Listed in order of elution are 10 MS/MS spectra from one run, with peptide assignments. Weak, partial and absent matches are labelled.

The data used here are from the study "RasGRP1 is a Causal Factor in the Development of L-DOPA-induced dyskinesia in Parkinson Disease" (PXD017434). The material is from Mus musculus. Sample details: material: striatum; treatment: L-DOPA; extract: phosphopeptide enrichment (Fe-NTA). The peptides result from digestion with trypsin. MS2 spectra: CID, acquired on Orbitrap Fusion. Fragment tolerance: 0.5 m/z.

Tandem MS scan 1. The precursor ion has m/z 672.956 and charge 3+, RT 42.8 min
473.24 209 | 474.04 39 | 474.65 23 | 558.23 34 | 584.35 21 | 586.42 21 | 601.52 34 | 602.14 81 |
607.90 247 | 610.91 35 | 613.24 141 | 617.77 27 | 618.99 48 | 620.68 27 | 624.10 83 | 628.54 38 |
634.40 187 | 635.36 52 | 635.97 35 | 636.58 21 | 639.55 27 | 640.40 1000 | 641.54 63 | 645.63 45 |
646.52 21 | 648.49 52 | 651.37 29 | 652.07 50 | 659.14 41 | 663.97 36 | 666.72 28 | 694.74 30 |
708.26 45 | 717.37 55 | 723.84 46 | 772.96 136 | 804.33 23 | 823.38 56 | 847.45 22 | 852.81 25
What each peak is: y2 = 473.24; y4 = 717.37; y5 = 804.33; b10^2 = 772.96; b6-H3PO4^2 = 474.65; b7-H3PO4^2 = 558.23; b10-H3PO4^2 = 723.84; p-H3PO4^3 = 640.40
Sequence: (+229.16)-M(+15.99)HDS(+79.97)HLS(+79.97)SDEPK(+229.16) (confidence 85%); (+229.16)-M(+15.99)HDS(+79.97)HLSS(+79.97)DEPK(+229.16) (confidence 5%)
Localization is not certain.
Protein: Excitatory amino acid transporter 2 (Slc1a2, P43006)

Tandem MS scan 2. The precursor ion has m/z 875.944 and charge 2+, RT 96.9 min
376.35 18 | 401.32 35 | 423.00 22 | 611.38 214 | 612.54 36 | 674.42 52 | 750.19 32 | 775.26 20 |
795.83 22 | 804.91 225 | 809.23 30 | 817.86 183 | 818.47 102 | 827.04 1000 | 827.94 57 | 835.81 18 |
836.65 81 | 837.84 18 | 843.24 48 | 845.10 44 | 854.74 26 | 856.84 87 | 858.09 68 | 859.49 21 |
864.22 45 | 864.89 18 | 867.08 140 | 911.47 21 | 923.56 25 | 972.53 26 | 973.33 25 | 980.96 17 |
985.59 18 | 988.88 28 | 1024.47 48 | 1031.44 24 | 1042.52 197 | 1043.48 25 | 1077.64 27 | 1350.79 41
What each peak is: y3 = 401.32; y5 = 611.38; y9 = 1077.64; b4 = 674.42; b10 = 1350.79; b6-H2O = 854.74; b8-H3PO4 = 1042.52; p-H3PO4^2 = 827.04; p-H2O^2 = 867.08; y5 isotope = 612.54; b8-H3PO4 isotope = 1043.48
Sequence: (+229.16)-LETTPTTS(+79.97)PLPER (confidence 85%); anything else (confidence 15%)
Protein: Leucine-rich repeat-containing protein 7 (Lrrc7, Q80TE7)

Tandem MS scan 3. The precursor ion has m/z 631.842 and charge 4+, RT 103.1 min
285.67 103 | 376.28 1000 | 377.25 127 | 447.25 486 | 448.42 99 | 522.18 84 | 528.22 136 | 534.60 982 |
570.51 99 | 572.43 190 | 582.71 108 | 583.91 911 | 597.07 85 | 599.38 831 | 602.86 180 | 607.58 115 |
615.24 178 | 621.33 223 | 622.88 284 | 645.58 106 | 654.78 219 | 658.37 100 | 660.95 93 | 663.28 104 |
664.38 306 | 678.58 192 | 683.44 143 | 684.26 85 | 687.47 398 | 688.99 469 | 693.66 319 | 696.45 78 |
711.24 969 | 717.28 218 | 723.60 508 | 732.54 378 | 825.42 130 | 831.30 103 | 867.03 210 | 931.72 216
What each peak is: y1 = 376.28; y2 = 447.25; y4 = 663.28; b8^2 = 688.99; b9^2 = 732.54; b12^2 = 867.03; b13^2 = 931.72; b5-H3PO4 = 711.24; b9-H3PO4^2 = 683.44; b9-H2O^2 = 723.60; y3 or b6-H3PO4^2 = 534.60; p-H3PO4^4 = 607.58; y1 isotope = 377.25; y2 isotope = 448.42
Sequence: (+229.16)-SLS(+79.97)DPK(+229.16)PLSPTAEESAK(+229.16) (confidence 50%); (+229.16)-S(+79.97)LSDPK(+229.16)PLSPTAEESAK(+229.16) (confidence 40%); (+229.16)-SLSDPK(+229.16)PLS(+79.97)PTAEESAK(+229.16) (confidence 5%)
Localization is not certain.
Protein: Protein bassoon (Bsn, O88737)

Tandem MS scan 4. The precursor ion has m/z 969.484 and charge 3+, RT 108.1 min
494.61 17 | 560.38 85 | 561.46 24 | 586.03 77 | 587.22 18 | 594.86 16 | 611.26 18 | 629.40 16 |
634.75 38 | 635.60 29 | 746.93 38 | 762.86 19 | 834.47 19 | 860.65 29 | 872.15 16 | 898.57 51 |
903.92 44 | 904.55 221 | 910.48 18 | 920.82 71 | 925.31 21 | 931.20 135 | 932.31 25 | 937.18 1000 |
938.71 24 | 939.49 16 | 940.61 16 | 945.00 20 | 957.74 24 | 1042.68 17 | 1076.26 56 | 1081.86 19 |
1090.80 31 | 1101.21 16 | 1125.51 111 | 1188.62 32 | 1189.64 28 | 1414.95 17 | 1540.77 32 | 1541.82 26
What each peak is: y3 = 560.38; y9^2 = 746.93; b6 = 834.47; b10 = 1188.62; b17^2 = 1090.80; y4-H3PO4 = 629.40; b14-H3PO4 = 1540.77; b18-H3PO4^2 = 1125.51; p-H3PO4^3 = 937.18; y3 isotope = 561.46; b10 isotope = 1189.64; b14-H3PO4 isotope = 1541.82
Sequence: (+229.16)-TESVTSGPLSPEGS(+79.97)PSK(+229.16)S(+79.97)PSK(+229.16) (confidence 65%); (+229.16)-TESVTSGPLS(+79.97)PEGS(+79.97)PSK(+229.16)SPSK(+229.16) (confidence 15%); (+229.16)-TESVTSGPLSPEGS(+79.97)PS(+79.97)K(+229.16)SPSK(+229.16) (confidence 5%)
Localization is not certain.
Protein: Beta-adducin (Add2, Q9QYB8)

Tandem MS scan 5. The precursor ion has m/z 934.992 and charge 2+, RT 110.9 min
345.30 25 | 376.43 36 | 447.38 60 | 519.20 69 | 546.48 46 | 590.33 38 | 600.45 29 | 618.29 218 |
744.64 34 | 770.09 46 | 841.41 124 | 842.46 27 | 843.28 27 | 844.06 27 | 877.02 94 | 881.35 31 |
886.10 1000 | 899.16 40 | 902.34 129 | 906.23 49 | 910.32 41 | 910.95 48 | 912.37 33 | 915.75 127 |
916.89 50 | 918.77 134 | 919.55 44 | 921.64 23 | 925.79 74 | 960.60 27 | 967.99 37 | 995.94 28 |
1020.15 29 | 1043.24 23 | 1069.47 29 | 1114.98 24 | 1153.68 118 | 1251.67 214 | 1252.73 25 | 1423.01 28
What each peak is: y1 = 376.43; y2 = 447.38; y3 = 546.48; y10 = 1251.67; b1 = 345.30; b3 = 519.20; b4 = 618.29; y10-H3PO4 = 1153.68; b4-H2O = 600.45; b7-H2O = 841.41; a4 = 590.33; a6 = 744.64; p-H3PO4^2 = 886.10; b7-H2O isotope = 842.46
Sequence: (+229.16)-DSSVPGSPSS(+79.97)IVAK(+229.16) (confidence 55%); (+229.16)-DSSVPGSPS(+79.97)SIVAK(+229.16) (confidence 25%); (+229.16)-DSSVPGS(+79.97)PSSIVAK(+229.16) (confidence 20%)
Localization is not certain.
Protein: Dematin (Dmtn, Q9WV69)

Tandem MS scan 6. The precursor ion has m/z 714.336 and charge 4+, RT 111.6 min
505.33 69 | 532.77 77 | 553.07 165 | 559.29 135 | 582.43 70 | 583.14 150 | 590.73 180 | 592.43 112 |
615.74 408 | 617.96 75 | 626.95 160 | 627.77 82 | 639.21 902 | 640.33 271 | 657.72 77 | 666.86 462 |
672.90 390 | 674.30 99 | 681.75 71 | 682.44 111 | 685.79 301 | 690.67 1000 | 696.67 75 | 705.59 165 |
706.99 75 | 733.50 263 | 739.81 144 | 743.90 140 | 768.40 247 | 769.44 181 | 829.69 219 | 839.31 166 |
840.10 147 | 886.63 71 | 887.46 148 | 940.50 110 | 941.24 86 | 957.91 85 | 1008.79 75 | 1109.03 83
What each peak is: y5 = 639.21; y6 = 768.40; y7 = 839.31; y8 = 940.50; b8^2 = 505.33; b10^2 = 592.43; b14^2 = 829.69; b15^2 = 886.63; b17^2 = 957.91; b18^2 = 1008.79; y14-H2O^2 = 743.90; b11-H3PO4^2 = 626.95; y5 isotope = 640.33
Sequence: (+229.16)-ETAAAHQASSS(+79.97)PPIDAATAEPYGFR (confidence 60%); (+229.16)-ETAAAHQAS(+79.97)SSPPIDAATAEPYGFR (confidence 15%); (+229.16)-ETAAAHQASS(+79.97)SPPIDAATAEPYGFR (confidence 10%); anything else (confidence 15%)
Localization is not certain.
Protein: Microtubule-associated protein 1B (Map1b, P14873)

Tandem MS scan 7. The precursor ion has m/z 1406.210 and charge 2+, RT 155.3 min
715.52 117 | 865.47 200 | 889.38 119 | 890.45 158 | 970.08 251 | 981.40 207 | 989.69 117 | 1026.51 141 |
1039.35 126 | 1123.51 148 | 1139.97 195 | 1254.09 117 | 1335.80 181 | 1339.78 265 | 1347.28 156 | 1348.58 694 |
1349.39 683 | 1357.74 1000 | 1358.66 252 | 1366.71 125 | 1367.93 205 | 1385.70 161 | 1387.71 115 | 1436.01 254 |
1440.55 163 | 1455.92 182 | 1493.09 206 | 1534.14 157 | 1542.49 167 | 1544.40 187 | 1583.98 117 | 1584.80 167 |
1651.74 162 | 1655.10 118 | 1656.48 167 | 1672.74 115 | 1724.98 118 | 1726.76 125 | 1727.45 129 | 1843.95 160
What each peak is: y6 = 889.38; y14 = 1672.74; b8 = 1026.51; b13 = 1455.92; b14 = 1583.98; b15 = 1655.10; b12-H2O = 1366.71
Sequence: (+229.16)-QVQEAIAGISSAAQATS(+79.97)PTDEAK(+229.16) (confidence 80%); (+229.16)-QVQEAIAGISSAAQAT(+79.97)SPTDEAK(+229.16) (confidence 10%)
Localization is not certain.
Protein: Catenin alpha-2 (Ctnna2, Q61301)

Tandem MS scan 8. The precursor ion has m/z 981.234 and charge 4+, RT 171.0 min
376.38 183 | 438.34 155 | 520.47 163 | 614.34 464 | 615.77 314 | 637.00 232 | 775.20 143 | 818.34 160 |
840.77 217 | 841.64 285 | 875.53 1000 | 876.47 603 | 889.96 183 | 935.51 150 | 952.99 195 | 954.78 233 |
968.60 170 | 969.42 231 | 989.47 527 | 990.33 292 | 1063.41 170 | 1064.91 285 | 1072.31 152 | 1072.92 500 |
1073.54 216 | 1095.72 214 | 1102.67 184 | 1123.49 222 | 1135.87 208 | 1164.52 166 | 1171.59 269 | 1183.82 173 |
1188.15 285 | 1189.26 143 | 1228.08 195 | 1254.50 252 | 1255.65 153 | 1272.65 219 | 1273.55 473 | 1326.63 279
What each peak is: y1 = 376.38; y3 = 520.47; y6 = 875.53; y6^2 = 438.34; y7 = 989.47; y8 = 1102.67; y18^2 = 1072.92; b4 = 614.34; b9 = 1171.59; b10 = 1272.65; b10^2 = 637.00; y20^2 or y21-H3PO4^2 = 1228.08; y6 isotope = 876.47; y7 isotope = 990.33
Sequence: (+229.16)-AELAPETTETPVET(+79.97)PETVQATDLSLNPEEGSK(+229.16) (confidence 60%); (+229.16)-AELAPETTETPVETPET(+79.97)VQATDLSLNPEEGSK(+229.16) (confidence 10%); (+229.16)-AELAPETTETPVETPETVQAT(+79.97)DLSLNPEEGSK(+229.16) (confidence 5%); (+229.16)-AELAPETTETPVETPETVQATDLS(+79.97)LNPEEGSK(+229.16) (confidence 5%); anything else (confidence 20%)
Localization is not certain.

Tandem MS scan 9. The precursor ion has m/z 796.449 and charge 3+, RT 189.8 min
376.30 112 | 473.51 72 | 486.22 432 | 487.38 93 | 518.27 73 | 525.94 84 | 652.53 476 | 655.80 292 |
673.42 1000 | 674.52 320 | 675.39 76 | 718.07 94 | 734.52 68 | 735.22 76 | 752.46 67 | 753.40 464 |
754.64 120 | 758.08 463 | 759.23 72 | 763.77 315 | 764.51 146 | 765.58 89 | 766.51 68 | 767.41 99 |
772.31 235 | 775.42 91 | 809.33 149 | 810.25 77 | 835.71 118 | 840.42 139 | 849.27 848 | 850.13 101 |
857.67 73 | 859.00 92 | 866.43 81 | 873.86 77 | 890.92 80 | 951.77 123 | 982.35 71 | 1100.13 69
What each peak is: y1 = 376.30; y4 = 673.42; y16^2 = 951.77; b2 = 486.22; b12^2 = 758.08; b5-H2O = 775.42; b11-H3PO4^2 = 652.53; b13-H3PO4^2 = 752.46; b14-H3PO4^2 = 809.33; b14-H2O^2 = 849.27; b15-H3PO4^2 = 857.67; p-H3PO4^3 = 763.77; b2 isotope = 487.38; y4 isotope = 674.52
Sequence: (+229.16)-QQPPLGPSSS(+79.97)LLSLPSLK(+229.16) (confidence 35%); (+229.16)-QQPPLGPSS(+79.97)SLLSLPSLK(+229.16) (confidence 20%); (+229.16)-QQPPLGPS(+79.97)SSLLSLPSLK(+229.16) (confidence 20%); (+229.16)-QQPPLGPSSSLLS(+79.97)LPSLK(+229.16) (confidence 5%); anything else (confidence 20%)
Localization is not certain.
Protein: TBC1 domain family member 10B (Tbc1d10b, Q8BHL3)

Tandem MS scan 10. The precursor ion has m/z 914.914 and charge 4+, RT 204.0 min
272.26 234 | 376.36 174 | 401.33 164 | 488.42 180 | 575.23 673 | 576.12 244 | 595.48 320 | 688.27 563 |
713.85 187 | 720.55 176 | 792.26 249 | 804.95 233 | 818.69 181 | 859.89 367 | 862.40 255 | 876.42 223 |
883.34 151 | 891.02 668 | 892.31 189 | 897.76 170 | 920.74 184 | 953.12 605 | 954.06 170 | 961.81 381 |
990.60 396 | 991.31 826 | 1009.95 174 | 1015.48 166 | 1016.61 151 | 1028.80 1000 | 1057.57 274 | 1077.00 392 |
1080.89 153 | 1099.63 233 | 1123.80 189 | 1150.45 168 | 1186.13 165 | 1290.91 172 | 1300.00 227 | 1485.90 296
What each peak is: y2 = 272.26; y4 = 488.42; y5 = 575.23; y6 = 688.27; y16^2 = 961.81; y18^2 = 1077.00; y19^2 = 1150.45; b6 = 876.42; b20^2 = 1300.00; a7 = 1015.48; y3 or y7^2 = 401.33; b20-H2O^2 or b20-NH3^2 = 1290.91; y5 isotope = 576.12
Sequence: (+229.16)-STEESLS(+79.97)EDAFTESELS(+79.97)PIREELLSSEPR (confidence 35%); (+229.16)-S(+79.97)TEESLSEDAFTESELS(+79.97)PIREELLSSEPR (confidence 10%); (+229.16)-STEES(+79.97)LSEDAFTESELS(+79.97)PIREELLSSEPR (confidence 10%); (+229.16)-ST(+79.97)EESLSEDAFTESELS(+79.97)PIREELLSSEPR (confidence 10%); anything else (confidence 35%)
Localization is not certain.